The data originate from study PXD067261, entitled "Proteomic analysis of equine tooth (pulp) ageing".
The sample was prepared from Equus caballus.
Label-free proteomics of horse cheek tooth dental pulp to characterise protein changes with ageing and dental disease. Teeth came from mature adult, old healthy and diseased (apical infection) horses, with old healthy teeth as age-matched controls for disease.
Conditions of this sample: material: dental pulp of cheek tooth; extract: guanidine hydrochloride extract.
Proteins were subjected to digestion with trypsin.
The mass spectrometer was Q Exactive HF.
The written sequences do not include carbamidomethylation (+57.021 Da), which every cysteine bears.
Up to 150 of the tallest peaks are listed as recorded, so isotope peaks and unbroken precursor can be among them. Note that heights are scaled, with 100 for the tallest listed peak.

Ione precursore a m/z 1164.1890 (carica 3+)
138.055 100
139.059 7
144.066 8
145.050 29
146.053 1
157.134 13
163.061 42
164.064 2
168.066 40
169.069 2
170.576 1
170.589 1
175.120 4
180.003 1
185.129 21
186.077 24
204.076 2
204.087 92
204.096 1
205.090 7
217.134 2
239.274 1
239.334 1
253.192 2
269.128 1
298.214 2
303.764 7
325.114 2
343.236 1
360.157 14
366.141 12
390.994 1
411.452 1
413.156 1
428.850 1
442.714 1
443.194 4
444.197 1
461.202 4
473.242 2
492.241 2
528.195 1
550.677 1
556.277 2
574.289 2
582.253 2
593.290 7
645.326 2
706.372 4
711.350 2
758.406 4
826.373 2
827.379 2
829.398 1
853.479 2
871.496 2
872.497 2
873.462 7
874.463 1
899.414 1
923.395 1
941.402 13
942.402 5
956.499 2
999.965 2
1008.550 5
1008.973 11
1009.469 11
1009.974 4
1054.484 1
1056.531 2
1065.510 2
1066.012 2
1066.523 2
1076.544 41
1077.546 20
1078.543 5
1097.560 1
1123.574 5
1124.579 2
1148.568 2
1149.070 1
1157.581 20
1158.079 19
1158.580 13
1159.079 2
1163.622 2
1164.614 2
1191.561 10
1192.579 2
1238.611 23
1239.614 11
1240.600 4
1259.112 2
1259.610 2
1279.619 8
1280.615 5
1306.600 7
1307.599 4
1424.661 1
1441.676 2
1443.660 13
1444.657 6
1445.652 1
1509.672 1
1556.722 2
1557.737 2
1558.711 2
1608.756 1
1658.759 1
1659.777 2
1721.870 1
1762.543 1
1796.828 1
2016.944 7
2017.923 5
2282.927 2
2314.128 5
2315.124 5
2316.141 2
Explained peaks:
ion	m/z
y1	175.120
y7	873.462
b2	185.129
b3	298.214
b7	758.406
b8	871.496
b9	1008.550
b10	1123.574
b11	1238.611
b15	1721.870
y15-NH3	1796.828
b8-H2O	853.479
a2	157.134
ox HexNAc fragment	138.055
ox HexNAc fragment	144.066
ox HexNAc-2H2O	168.066
ox HexNAc-H2O	186.077
ox HexNAc	204.087
ox HexHexNAc	366.141
ox Hex2HexNAc	528.195
Y1²⁺	1157.581
Y2²⁺	1259.112
Y1	2314.128
internal PFD	360.157
internal PFDT	461.202
internal LPFD	473.242
internal PFDTL	574.289
internal PFDTLH	711.350
ox HexNAc fragment M+1	139.059
ox HexNAc-2H2O M+1	169.069
ox HexNAc M+1	205.090
b8 M+1	872.497
y7 M+1	874.463
b10 M+1	1124.579
Y1²⁺ M+1	1158.079
Y1²⁺ M+2	1158.580
Y1²⁺ M+3	1159.079
b11 M+1	1239.614
Y2²⁺ M+1	1259.610
Y1 M+1	2315.124
Y1 M+2	2316.141
Candidate peptides:
1. ALLPFDTLHDDPCLLTN[Glycan:HexNAc2Hex6]R via the M+1 peak	fairly confident
Mods: an N-glycan of composition HexNAc2Hex6 on N17; Elemental formula: C145H233N27O69S; Bonds covered: 9 of 17; Organism: Equus caballus; Precursor neutral mass: 3489.545 Da (M+1 peak); Order taken from the database: A1-L2, P4-T7, P12-L15, T16-N17